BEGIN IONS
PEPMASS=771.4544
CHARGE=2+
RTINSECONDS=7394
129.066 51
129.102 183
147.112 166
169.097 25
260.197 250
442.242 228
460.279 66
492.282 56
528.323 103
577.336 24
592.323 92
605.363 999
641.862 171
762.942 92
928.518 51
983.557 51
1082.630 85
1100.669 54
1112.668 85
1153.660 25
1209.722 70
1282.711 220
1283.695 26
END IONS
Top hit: RGIDKATAAVVAELK
Match probability: 0.90
Chemical formula: C67H120N20O21; Mass error: +0.4 ppm; Bonds covered: 6 of 14; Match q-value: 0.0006; Organism: Pseudomonas putida; Neutral mass: 1540.894 Da
Fragment ions: 260.197 y(2), 442.242 b(4), 1282.711 b(13), 129.102 y(1)-H2O, 641.862 b(13)²⁺, 147.112 y(1), 762.942 prec-NH3²⁺, 1082.630 b(11), 460.279 y(4), 492.282 b(10)²⁺, 1100.669 y(11), 983.557 b(10), 1153.660 b(12), 577.336 b(12)²⁺

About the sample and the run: The biological material was derived from Pseudomonas putida KT2440. Recorded for this sample: strain: PaW85 (KT2440 isogenic); material: whole cells; genotype: truA deletion; medium: M9 glucose + casamino acids; time: mid-log phase. Protein cleavage by trypsin. MS instrument: LTQ Orbitrap XL.